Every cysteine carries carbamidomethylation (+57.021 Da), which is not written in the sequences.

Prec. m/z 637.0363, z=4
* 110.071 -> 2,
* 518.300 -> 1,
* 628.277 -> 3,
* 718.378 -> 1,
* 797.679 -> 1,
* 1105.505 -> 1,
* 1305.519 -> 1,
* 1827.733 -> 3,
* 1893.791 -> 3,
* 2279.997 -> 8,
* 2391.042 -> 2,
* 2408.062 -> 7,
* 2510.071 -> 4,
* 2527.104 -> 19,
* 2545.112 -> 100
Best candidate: HQGVMVGMGQKDSYVGDEAQSKR with a calcium ion in place of two protons (+37.947 Da); the site is not settled
Assignment confidence: 40%
Observed mass: 2544.116 Da
Peak annotations:
ion	m/z
imm(H)	110.071
y4	518.300
y6	718.378
b17	1827.733
y17	1893.791
y21	2279.997
y22	2408.062
precursor	2545.112

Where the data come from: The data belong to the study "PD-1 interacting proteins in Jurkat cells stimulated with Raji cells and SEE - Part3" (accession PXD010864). Sample origin: Homo sapiens. Affinity purification-mass spectrometry of Twin-Strep-tagged PD-1 expressed in Jurkat T cells to define the PD-1 interactome after contact with Raji B cells, with or without PD-L1 and the superantigen SEE. Cells were lysed before or 2 and 5 min after contact, with untagged PD-1 Jurkat cells as specificity controls, in three biological replicates. The runs here are peak lists from data-dependent runs used for spectral library building. Sample conditions: strain: Jurkat T cells with Raji B cells; material: cell lysate; extract: Strep-Tactin affinity purification of PD-1 complexes. Protease: trypsin. Measured on Orbitrap Fusion Lumos. The peak lists were processed by MaxQuant, which moves fragments of known charge to their 1+ m/z.